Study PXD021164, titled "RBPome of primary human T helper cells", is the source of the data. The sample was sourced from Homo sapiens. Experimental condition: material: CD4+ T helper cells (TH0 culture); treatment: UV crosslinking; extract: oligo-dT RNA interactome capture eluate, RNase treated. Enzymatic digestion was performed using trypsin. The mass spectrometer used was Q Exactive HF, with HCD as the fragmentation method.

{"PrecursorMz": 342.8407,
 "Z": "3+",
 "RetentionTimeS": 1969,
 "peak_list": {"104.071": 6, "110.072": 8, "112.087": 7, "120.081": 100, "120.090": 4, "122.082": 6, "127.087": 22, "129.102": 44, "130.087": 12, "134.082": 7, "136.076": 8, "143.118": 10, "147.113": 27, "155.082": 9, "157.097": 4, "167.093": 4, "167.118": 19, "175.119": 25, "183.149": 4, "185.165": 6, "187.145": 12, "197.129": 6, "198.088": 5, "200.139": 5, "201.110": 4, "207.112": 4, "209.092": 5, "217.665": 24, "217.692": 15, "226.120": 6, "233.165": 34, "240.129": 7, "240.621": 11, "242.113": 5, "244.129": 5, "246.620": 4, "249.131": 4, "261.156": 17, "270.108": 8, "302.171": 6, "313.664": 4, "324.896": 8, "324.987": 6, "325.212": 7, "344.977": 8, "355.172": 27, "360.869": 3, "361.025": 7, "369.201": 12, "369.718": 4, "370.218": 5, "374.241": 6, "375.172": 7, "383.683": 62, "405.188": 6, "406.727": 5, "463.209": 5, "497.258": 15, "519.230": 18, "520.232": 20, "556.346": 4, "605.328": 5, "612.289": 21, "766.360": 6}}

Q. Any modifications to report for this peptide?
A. Yes, the peptide has carbamidomethylation on H7.

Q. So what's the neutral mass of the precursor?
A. 1025.500 Da, which is the difference m/z − 1.00728 multiplied by 3.

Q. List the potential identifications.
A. FIGPDQH[Carbamidomethyl]R, high, 90%

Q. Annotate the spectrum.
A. 175.12 -> y1, 369.20 -> y2, 497.26 -> y3, 249.13 -> y3++, 612.29 -> y4, 355.17 -> y5++, 766.36 -> y6, 383.68 -> y6++, 261.16 -> b2, 240.62 -> y3-NH3++, 375.17 -> y6-NH3++, 233.17 -> a2, 127.09 -> internal-GP-CO, 155.08 -> internal-GP, 270.11 -> internal-GPD, 110.07 -> imm(H), 112.09 -> imm(R-NH3), 120.08 -> imm(F)

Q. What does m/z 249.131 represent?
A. m/z: 249.131 | Ion: y3++ | Description: the last 3 residues (QHR), charge 2+

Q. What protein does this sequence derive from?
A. Small ribosomal subunit protein mS39 (PTCD3, Q96EY7), residues 447 to 454.